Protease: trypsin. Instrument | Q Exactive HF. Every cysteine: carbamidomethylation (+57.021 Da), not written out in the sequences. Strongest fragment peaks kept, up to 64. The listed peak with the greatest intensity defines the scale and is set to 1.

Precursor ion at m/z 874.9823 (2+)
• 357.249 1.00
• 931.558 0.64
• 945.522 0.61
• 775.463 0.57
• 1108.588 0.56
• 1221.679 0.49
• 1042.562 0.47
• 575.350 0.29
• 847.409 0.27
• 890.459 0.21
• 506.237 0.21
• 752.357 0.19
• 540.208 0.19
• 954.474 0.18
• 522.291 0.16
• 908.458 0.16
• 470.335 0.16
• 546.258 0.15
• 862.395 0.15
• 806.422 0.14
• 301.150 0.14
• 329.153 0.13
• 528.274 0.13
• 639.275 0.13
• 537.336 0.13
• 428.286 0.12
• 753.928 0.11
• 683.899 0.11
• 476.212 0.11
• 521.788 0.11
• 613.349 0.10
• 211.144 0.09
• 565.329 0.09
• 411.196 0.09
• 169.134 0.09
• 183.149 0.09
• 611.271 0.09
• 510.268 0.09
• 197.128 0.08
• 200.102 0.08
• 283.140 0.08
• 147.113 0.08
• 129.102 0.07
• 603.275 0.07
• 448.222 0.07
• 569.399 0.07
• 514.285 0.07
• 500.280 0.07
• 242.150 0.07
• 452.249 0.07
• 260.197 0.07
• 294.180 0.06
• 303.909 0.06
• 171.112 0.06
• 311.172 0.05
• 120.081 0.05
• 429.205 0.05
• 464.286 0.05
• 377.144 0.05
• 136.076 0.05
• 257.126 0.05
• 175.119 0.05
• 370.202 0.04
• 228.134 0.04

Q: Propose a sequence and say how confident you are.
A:
#1 TAQAGVIYFNDVIPLK | 0.99

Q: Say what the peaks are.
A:
mz,ion
120.081,F immonium
129.102,y_1-18
136.076,Y immonium
147.113,y_1
228.134,int(AGV)
260.197,y_2
283.140,b_3-18
301.150,b_3
357.249,y_3
377.144,int(FND)
411.196,b_5-18
429.205,b_5
470.335,y_4
476.212,int(FNDV)
500.280,a_6
510.268,b_6-18
528.274,b_6
540.208,int(YFND)
569.399,y_5
945.522,y_8
1108.588,y_9
1221.679,y_10

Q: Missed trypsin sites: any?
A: The peptide contains none.

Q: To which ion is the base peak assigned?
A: For m/z 357.249, the assignment is y_3: the last 3 residues (PLK), charge 1+.